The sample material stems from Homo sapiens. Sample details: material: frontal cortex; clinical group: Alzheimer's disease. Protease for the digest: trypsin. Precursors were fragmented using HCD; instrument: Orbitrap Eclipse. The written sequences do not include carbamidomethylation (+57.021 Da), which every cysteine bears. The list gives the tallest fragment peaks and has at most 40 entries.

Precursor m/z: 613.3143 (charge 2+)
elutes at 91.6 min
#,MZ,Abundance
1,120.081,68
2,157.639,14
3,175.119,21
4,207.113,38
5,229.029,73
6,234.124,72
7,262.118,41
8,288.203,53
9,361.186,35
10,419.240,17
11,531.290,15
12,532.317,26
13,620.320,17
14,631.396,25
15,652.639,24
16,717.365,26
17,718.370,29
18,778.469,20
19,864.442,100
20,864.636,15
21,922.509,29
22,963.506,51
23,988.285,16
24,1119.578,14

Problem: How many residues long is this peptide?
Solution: Residues: 11.

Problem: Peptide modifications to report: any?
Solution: No modifications to list.

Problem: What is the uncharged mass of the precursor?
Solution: The neutral mass is 1224.614 Da, from (m/z − 1.00728) × 2.

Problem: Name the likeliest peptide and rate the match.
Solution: DSTGSFVLPFR
Posterior probability: 98%
Other candidates: -

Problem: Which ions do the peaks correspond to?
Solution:
120.081  F immonium
175.119  y1
419.240  y3
532.317  y4
631.396  y5
778.469  y6
922.509  y8
Looks chimeric with: NFVFWQDIR/2 at m/z 612.81, with b2 262.118, y2 288.203, b3 361.186, y4 531.290, y5 717.365, y7 963.506